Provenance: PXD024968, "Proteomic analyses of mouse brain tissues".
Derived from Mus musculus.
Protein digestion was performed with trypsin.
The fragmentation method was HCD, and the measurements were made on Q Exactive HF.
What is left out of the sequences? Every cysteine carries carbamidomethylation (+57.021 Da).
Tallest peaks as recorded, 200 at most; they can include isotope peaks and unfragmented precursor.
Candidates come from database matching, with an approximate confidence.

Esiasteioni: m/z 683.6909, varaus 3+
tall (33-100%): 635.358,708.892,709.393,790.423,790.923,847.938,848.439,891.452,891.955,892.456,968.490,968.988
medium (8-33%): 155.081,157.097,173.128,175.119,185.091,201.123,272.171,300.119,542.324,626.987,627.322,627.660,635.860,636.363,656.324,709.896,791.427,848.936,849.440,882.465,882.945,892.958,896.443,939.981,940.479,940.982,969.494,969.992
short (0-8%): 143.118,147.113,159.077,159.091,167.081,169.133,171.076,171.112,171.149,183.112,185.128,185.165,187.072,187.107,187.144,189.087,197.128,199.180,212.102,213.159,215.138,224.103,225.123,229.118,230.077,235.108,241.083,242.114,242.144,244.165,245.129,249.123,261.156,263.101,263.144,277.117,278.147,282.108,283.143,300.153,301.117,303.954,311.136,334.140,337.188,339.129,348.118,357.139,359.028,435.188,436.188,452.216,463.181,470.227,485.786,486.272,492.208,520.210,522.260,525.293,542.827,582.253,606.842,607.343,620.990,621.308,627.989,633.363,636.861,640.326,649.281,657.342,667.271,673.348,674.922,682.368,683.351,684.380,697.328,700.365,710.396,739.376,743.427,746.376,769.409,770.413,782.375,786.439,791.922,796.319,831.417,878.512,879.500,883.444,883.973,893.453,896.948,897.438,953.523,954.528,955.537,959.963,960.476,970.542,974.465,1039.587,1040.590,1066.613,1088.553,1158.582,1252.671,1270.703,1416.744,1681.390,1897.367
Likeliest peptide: LGPSDYFGEIALLMNRPR (99%)
PTMs: none | Elemental formula: C92H145N25O26S | Calculated monoisotopic mass: 2048.0513 Da | Error: -0.2 ppm | Matched intensity: 79% | Cleavages seen: 12 of 17 | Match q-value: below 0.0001 | Protein's organism: Mus musculus | Observed mass: 2048.051 Da
Identified fragments: y(1)+ at 175.119 | y(2)+ at 272.171 | y(6)+ at 786.439 | y(8)++ at 485.786 | y(10)++ at 606.842 | y(11)++ at 635.358 | y(12)++ at 708.892 | y(13)++ at 790.423 | y(14)++ at 847.938 | y(15)++ at 891.452 | y(16)++ at 939.981 | y(16)+++ at 626.987 | y(17)++ at 968.490 | b(2)+ at 171.112 | b(5)+ at 470.227 | y(4)-NH3+ at 525.293 | y(5)-NH3+ at 656.324 | y(6)-NH3+ at 769.409 | y(9)-NH3+ at 1066.613 | y(11)-NH3+ at 1252.671 | y(15)-NH3++ at 882.945 | b(5)-H2O+ at 452.216 | a(2)+ at 143.118 | int. GP at 155.081 | int. PS-CO at 157.097 | int. GE-CO at 159.077 | int. PS-H2O at 167.081 | int. PS at 185.091 | int. IA at 185.128 | int. GE at 187.072 | int. GPS-H2O at 224.103 | int. GPS at 242.114 | int. PSD-H2O at 282.108 | int. YF-CO at 283.143 | int. PSD at 300.119 | int. GEI at 300.153 | int. YF at 311.136 | int. FGE at 334.140 | int. GPSD at 357.139 | int. PSDY at 463.181 | int. PSDYFG at 667.271 | y(10)++ iso1 at 607.343 | y(16)+++ iso1 at 627.322 | y(16)+++ iso2 at 627.660 | y(16)+++ iso3 at 627.989 | y(11)++ iso1 at 635.860 | y(11)++ iso2 at 636.363 | y(11)++ iso3 at 636.861 | y(12)++ iso1 at 709.393 | y(12)++ iso2 at 709.896 | y(12)++ iso3 at 710.396 | y(6)-NH3+ iso1 at 770.413 | y(13)++ iso1 at 790.923 | y(13)++ iso2 at 791.427 | y(13)++ iso3 at 791.922 | y(14)++ iso1 at 848.439 | y(14)++ iso2 at 848.936 | y(14)++ iso3 at 849.440 | y(15)-NH3++ iso1 at 883.444 | y(15)++ iso1 at 891.955 | y(15)++ iso2 at 892.456 | y(15)++ iso3 at 892.958 | y(16)++ iso1 at 940.479 | y(16)++ iso2 at 940.982 | y(17)++ iso1 at 968.988 | y(17)++ iso2 at 969.494 | y(17)++ iso3 at 969.992